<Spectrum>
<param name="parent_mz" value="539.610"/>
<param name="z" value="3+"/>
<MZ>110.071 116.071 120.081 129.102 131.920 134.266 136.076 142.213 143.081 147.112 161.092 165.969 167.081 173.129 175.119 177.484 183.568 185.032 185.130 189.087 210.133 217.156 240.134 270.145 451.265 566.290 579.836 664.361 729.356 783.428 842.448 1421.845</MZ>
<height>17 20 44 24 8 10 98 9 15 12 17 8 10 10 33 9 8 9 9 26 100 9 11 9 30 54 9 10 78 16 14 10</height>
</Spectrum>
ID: STVGTVTEIYDYLR
Estimated confidence: highly likely
Modified residues: none
Molecular formula: C72H113N17O25
Matched intensity: 48%
Bonds covered: 6 of 13
From protein: UvrABC system protein A (uvrA, O34863)
Order not fixed by the main ion series: S1-T2, V3-E8, Y12-L13
Annotated peaks:
| m/z | ion |
|---|---|
| 136.076 | imm Y |
| 161.092 | a2 |
| 175.119 | y1 |
| 189.087 | b2 |
| 270.145 | b3-H2O |
| 451.265 | y3 |
| 566.290 | y4 |
| 729.356 | y5 |
| 842.448 | y6 |

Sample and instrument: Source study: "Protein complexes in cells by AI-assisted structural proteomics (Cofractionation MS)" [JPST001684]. Species of origin: Bacillus subtilis subsp. subtilis str. 168. Experimental condition: strain: 168. Digestion of the proteins employed trypsin. Mass spectrometer: Q Exactive.